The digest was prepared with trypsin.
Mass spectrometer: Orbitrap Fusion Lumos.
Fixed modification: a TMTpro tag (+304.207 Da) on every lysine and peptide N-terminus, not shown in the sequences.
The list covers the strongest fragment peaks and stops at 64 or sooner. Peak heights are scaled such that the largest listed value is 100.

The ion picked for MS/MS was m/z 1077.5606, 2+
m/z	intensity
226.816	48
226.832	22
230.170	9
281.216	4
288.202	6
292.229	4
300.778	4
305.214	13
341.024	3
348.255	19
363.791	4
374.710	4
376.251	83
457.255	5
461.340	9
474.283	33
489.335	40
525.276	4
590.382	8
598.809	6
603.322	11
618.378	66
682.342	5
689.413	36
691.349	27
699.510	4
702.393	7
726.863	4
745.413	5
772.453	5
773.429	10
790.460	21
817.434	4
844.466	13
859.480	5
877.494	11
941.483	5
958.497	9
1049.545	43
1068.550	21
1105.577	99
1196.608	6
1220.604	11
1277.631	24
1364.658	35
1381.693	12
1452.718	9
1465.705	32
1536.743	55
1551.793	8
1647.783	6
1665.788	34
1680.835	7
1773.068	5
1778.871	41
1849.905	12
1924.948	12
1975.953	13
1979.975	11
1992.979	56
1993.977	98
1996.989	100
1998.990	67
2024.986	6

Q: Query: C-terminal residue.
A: Arginine, i.e. R.

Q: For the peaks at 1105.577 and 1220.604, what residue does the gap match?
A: Subtraction gives 115.027, which matches the residue mass of aspartate (D) (115.027).

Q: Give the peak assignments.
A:
  288.20 y2
  305.21 whole tag
  348.26 a1
  376.25 b1
  457.26 y3-NH3
  461.34 a2
  474.28 y3
  489.34 b2
  590.38 a3
  603.32 y4
  618.38 b3
  689.41 b4
  702.39 y5
  772.45 b5-H2O
  773.43 y6
  790.46 b5
  844.47 y7
  859.48 b6-H2O
  877.49 b6
  941.48 y8-NH3
  1049.55 b8
  1068.55 prec-H2O++
  1105.58 y9
  1196.61 b9
  1220.60 y10
  1277.63 y11
  1364.66 y12
  1381.69 b11
  1452.72 b12
  1465.71 y13
  1536.74 y14
  1551.79 b13
  1647.78 y15-H2O
  1665.79 y15
  1680.84 b14
  1778.87 y16
  1849.91 b15-NH3

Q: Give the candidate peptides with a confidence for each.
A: ALEATSGDFNAAVEWLR [firm, 99%]

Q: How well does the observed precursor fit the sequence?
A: Computed m/z 1077.5612, giving -0.5 ppm error.

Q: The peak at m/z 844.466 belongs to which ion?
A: That's y7 at m/z 844.466, in other words the last 7 residues (AAVEWLR), charge 1+.